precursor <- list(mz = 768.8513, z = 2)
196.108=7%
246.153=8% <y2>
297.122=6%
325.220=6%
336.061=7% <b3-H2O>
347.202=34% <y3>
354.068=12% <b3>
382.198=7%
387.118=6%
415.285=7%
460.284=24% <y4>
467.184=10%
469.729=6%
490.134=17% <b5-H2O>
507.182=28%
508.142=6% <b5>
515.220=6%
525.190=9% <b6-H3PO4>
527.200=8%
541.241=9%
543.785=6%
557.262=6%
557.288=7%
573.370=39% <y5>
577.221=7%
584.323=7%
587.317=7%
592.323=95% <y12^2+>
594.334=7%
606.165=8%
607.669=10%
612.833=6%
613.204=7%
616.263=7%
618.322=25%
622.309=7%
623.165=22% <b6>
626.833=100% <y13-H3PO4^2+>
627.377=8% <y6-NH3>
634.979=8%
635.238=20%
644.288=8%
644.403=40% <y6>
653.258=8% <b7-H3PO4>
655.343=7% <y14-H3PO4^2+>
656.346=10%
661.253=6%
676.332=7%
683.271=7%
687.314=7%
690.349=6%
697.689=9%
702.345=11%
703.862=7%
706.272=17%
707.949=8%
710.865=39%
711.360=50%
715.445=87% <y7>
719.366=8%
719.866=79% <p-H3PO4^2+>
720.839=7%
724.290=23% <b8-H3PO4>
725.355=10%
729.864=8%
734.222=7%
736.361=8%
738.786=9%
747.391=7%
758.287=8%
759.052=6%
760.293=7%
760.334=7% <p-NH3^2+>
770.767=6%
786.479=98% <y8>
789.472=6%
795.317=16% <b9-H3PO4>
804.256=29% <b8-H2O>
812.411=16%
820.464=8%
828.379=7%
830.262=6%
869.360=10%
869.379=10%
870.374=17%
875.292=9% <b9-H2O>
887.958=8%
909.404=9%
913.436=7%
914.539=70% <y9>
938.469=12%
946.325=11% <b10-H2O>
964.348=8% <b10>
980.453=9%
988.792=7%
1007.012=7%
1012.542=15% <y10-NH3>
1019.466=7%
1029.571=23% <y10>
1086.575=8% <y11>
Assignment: EGS(ph)PGDQAAALLTAR (99%)
Modifications: phosphorylation on S3
Chemical formula: C60H102N19O26P
Calculated monoisotopic mass: 1535.6981 Da
Explained intensity: 57%
Bonds covered: 11 of 14
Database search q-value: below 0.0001
Source protein: Isoform 2 of Zinc finger protein 655 (ZNF655, Q8N720-2)
Location: 58-72
Species: Homo sapiens
Order not fixed by the main ion series: E1-S3, A14-R15

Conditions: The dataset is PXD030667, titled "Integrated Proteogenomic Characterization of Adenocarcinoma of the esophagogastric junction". The sample was taken from Homo sapiens. Proteolysis: trypsin. For these measurements the instrument was autoflex.